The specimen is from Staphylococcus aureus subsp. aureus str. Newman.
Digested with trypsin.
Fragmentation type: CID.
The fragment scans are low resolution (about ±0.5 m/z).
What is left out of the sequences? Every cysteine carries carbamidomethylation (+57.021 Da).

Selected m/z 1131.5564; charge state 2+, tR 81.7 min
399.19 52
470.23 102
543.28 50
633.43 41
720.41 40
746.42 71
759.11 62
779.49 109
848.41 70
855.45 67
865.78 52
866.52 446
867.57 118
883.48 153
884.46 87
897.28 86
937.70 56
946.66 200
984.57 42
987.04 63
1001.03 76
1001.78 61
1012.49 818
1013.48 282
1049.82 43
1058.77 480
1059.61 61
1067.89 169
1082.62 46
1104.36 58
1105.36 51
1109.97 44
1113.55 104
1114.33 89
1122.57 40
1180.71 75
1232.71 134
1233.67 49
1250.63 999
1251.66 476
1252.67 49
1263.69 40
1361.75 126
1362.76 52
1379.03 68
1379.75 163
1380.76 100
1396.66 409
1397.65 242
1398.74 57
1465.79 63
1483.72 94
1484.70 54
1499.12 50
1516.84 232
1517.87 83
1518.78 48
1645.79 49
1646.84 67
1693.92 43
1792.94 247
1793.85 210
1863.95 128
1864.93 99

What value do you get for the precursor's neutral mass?
Result 2261.098 Da; calc: (m/z − 1.00728) × 2.

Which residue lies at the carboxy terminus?
Lysine, symbol K.

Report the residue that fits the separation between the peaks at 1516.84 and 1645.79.
They sit 128.95 apart, and that matches glutamate (E) (residue mass 129.04).

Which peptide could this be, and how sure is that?
AAIDVFEHEPATDSPLVAHDK (99%)

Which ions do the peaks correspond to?
| m/z | ion |
|---|---|
| 399.19 | y3 |
| 470.23 | y4 or b5 |
| 746.42 | b7 |
| 759.11 | y14 2+ |
| 779.49 | y7 |
| 855.45 | a8 |
| 866.52 | y8 |
| 867.57 | y8 13C |
| 883.48 | b8 |
| 884.46 | b8 13C |
| 897.28 | y16 2+ or b17 2+ |
| 946.66 | y17 2+ |
| 984.57 | a9 |
| 1001.03 | b19 2+ |
| 1012.49 | b9 |
| 1013.48 | b9 13C |
| 1058.77 | b20 2+ |
| 1082.62 | y10 |
| 1122.57 | precursor-H2O 2+ |
| 1180.71 | b11 |
| 1232.71 | y12-H2O |
| 1250.63 | y12 |
| 1251.66 | y12 13C |
| 1263.69 | b12-H2O |
| 1361.75 | y13-H2O |
| 1379.75 | y13 |
| 1380.76 | y13 13C |
| 1396.66 | b13 |
| 1397.65 | b13 13C |
| 1465.79 | b14-H2O |
| 1483.72 | b14 |
| 1484.70 | b14 13C |
| 1516.84 | y14 |
| 1517.87 | y14 13C |
| 1645.79 | y15 |
| 1693.92 | b16 |
| 1792.94 | y16 or b17 |
| 1863.95 | b18 |
| 1864.93 | b18 13C |

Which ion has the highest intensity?
The peak at m/z 1250.63 is the ion y12, which here means the last 12 residues (PATDSPLVAHDK), charge 1+.

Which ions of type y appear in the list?
y3, y7, y8, y10, y12, y13, y14, y15 and y17.

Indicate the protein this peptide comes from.
D-3-phosphoglycerate dehydrogenase (serA, A0A0H3KDB7), residues 255 to 275.

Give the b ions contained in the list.
b7, b8, b9, b11, b13, b14, b16, b18, b19 and b20.